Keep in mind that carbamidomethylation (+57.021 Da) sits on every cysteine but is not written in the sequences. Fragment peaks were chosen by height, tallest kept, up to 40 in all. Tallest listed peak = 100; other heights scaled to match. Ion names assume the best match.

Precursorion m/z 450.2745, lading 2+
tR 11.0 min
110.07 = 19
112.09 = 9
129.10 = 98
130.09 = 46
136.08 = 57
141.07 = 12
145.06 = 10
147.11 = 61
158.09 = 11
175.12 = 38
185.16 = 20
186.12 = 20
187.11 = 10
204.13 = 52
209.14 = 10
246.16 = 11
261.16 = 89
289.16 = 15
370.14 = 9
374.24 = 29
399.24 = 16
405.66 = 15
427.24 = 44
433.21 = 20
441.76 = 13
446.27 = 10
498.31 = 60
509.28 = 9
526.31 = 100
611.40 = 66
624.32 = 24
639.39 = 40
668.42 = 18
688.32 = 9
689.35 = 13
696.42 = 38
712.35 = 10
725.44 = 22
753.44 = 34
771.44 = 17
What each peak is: [(112.09, "immonium R-17"), (129.10, "y1-18"), (130.09, "y1-17"), (147.11, "y1"), (186.12, "y2-18"), (187.11, "y2-17"), (204.13, "y2"), (261.16, "y3"), (374.24, "y4"), (399.24, "a5"), (427.24, "b5"), (441.76, "precursor-17^2+"), (498.31, "a6"), (509.28, "b6-17"), (526.31, "b6"), (611.40, "a7"), (639.39, "b7"), (668.42, "a8"), (696.42, "b8"), (725.44, "a9"), (753.44, "b9")]
Call: RGGGVVLGGK [0.99]
Modified residues: none
Chemical formula: C38H70N14O11
Theoretical neutral mass: 898.5348 Da
Backbone bonds with an ion: 5 of 9
Precursor neutral mass: 898.534 Da

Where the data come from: Proteolysis: trypsin. Instrument used: Q Exactive. Fragmentation used: HCD.